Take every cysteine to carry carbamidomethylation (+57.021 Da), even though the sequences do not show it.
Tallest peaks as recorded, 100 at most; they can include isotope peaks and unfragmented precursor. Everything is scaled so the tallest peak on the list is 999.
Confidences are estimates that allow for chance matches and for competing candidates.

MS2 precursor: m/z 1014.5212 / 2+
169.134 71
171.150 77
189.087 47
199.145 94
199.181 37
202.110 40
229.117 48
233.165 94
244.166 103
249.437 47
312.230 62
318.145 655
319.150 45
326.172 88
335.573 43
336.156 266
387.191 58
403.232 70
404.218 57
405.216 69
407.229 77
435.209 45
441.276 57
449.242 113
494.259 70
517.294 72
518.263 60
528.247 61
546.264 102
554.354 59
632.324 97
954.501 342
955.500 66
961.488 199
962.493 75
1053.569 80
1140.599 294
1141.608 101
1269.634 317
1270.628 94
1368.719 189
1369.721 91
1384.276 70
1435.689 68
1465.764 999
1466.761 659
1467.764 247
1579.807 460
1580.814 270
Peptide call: TSFINPVESVFASLEYPK (0.99)
Monoisotopic mass: 2027.0252 Da; Precursor mass error: +1.3 ppm; Intensity explained: 80%; Backbone bonds with an ion: 11 of 17; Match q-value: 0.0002; Neutral mass: 2027.028 Da
Annotation: 244.166 is y2+ +PK, 407.229 is y3+ +Y, 954.501 is y8+, 1053.569 is y9+ +V, 1140.599 is y10+ +S, 1269.634 is y11+ +E, 1368.719 is y12+ +V, 1465.764 is y13+ +P, 1579.807 is y14+ +N, 189.087 is b2+ +TS, 336.156 is b3+ +F, 449.242 is b4+ +I, 518.263 is y4-H2O+, 632.324 is y5-NH3+, 318.145 is b3-H2O+, 546.264 is b5-NH3+, 229.117 is internal-VE, 326.172 is internal-PVE, 405.216 is internal-SVFA, 319.150 is b3-H2O+ 13C, 955.500 is y8+ 13C, 1141.608 is y10+ 13C, 1270.628 is y11+ 13C, 1369.721 is y12+ 13C, 1466.761 is y13+ 13C, 1467.764 is y13+ 13C2, 1580.814 is y14+ 13C

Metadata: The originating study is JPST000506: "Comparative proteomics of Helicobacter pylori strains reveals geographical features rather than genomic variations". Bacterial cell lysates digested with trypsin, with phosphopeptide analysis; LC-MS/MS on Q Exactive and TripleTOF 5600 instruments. Proteins were cut into peptides with trypsin.